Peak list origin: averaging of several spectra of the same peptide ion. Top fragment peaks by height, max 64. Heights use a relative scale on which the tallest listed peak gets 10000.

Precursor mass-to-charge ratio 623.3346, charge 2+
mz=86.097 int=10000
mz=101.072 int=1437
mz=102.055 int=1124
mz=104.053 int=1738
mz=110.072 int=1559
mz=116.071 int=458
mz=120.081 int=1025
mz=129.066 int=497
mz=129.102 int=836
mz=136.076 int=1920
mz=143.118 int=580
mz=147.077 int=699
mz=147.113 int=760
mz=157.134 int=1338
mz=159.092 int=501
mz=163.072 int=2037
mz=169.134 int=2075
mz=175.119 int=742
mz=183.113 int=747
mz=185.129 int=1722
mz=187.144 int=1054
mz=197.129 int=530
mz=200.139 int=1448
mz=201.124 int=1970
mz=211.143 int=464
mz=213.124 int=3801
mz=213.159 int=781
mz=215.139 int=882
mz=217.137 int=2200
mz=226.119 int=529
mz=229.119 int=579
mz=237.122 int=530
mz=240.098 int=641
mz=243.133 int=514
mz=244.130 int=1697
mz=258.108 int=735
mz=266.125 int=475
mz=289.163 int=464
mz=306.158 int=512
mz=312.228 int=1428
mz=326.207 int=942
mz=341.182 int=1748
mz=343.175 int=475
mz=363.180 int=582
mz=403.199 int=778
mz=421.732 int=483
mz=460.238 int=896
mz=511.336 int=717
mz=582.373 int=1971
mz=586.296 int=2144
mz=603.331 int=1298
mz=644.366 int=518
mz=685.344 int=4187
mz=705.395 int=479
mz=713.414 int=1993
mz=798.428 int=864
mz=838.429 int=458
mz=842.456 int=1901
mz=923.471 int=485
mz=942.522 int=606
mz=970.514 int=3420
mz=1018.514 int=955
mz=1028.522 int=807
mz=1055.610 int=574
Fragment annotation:
86.097: imm. L/I
101.072: imm. Q
102.055: imm. E
104.053: imm. M
163.072: y_2
421.732: b_7++
511.336: b_4
582.373: b_5
713.414: b_6
842.456: b_7
942.522: a_8
970.514: b_8
Best hit: RILQAMEQISG
How sure: near certain, 99%
Not ruled out: none in contention
PTMs: none
Calculated monoisotopic mass: 1244.6547 Da
Cleavages seen: 6 of 10
Organism: Escherichia coli
Residues whose order the peaks leave open: R1-Q4, S10-G11

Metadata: The sample was sourced from Escherichia coli. The spectra were recorded with HCD fragmentation.